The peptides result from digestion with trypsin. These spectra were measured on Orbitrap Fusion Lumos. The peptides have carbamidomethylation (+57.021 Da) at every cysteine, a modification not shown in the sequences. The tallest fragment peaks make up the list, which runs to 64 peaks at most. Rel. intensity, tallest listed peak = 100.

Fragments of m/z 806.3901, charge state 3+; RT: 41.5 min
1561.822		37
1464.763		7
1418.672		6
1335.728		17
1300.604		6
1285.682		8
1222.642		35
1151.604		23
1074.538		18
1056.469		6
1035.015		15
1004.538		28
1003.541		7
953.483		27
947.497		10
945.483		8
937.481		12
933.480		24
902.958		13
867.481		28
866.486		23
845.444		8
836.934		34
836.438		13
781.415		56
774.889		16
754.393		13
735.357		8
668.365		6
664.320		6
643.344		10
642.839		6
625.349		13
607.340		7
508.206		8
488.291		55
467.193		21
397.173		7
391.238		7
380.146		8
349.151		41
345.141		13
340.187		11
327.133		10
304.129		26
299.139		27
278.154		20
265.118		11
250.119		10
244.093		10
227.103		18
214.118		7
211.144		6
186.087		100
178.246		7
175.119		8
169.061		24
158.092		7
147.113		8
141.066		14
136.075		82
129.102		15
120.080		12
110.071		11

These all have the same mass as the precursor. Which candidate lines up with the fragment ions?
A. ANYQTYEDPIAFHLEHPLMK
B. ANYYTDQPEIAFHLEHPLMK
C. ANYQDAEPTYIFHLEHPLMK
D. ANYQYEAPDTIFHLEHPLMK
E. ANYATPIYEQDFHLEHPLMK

Final answer: B, ANYYTDQPEIAFHLEHPLMK. Matched b and y ions by option: 15 for A, 21 for B, 12 for C, 12 for D and 12 for E.

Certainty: 99%
Ions assigned: imm H (110.07); imm F (120.08); y1-H2O (129.10); imm Y (136.08); y1 (147.11); a2 (158.09); b2-NH3 (169.06); b2 (186.09); internal PL (211.14); internal PE (227.10); internal DQ (244.09); internal YT (265.12); y2 (278.15); internal YY-CO (299.14); internal YY (327.13); internal PEI (340.19); internal TDQ (345.14); b3 (349.15); internal YTD (380.15); y3 (391.24); y4 (488.29); internal YTDQ (508.21); y5 (625.35); y11²⁺ (668.37); y6 (754.39); y13²⁺ (781.42); y14-H2O²⁺ (836.44); y14-NH3²⁺ (836.93); y14²⁺ (845.44); y7 (867.48); y15²⁺ (902.96); y16²⁺ (953.48); y8 (1004.54); y17²⁺ (1035.02); y9 (1151.60); y10 (1222.64); y11 (1335.73); y12 (1464.76); y13 (1561.82)